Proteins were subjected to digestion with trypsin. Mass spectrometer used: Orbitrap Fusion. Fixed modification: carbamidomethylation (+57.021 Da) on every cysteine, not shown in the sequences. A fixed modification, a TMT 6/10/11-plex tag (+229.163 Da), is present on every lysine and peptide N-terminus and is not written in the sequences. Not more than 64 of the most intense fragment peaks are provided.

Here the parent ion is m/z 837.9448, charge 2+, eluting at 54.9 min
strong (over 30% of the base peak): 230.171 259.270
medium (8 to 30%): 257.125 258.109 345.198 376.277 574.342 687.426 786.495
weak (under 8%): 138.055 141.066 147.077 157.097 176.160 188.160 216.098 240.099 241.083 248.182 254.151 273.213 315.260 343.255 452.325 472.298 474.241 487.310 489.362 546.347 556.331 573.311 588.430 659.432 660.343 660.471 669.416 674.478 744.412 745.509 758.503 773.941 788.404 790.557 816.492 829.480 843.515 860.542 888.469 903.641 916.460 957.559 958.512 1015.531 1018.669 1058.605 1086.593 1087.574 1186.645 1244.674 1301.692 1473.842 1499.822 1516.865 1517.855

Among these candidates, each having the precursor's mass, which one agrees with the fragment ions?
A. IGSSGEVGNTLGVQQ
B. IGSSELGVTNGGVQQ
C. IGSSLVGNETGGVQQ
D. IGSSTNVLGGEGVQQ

Option C. Matched b and y ions by option: 6 for A, 6 for B, 11 for C and 7 for D.

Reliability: 99%
Matched peaks: cleaved tag = 230.171 | b5 = 687.426 | b6 = 786.495 | y2-18 = 257.125 | b4 = 574.342 | y2-17 = 258.109 | b7 = 843.515 | b8 = 957.559 | a5 = 659.432 | b1 = 343.255 | b12 = 1301.692 | b9 = 1086.593 | a1 = 315.260 | a9 = 1058.605 | b3 = 487.310 | b5-18 = 669.416 | b4-18 = 556.331 | int TGG = 216.098 | a6 = 758.503 | y1 = 147.077 | b11 = 1244.674 | a4 = 546.347